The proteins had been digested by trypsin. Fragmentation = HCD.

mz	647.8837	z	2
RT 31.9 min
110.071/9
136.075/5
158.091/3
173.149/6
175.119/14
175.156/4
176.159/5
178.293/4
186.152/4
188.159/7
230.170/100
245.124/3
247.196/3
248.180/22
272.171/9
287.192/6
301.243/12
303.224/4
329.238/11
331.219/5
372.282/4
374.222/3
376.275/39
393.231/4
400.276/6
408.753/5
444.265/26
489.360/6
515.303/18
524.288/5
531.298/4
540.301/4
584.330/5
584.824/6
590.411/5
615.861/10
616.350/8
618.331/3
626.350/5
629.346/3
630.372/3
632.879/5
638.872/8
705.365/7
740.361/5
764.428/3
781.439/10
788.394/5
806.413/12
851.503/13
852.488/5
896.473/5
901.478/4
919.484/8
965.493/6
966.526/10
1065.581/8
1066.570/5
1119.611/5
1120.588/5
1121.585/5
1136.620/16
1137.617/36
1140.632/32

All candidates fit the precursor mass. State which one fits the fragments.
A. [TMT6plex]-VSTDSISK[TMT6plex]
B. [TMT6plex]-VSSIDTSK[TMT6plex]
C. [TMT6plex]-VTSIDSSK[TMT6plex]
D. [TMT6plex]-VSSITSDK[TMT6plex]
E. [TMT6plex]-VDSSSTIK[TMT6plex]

Pick E, [TMT6plex]-VDSSSTIK[TMT6plex].

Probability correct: 99%
Labelled peaks:
* 230.170 = whole tag
* 376.275 = y1
* 444.265 = b2
* 851.503 = y6
* 301.243 = a1
* 806.413 = b6
* 329.238 = b1
* 966.526 = y7
* 919.484 = b7
* 638.872 = prec-H2O^2
* 705.365 = b5
* 489.360 = y2
* 788.394 = b6-H2O
* 590.411 = y3
* 901.478 = b7-H2O
* 531.298 = b3
* 618.331 = b4
* 374.222 = y5-NH3^2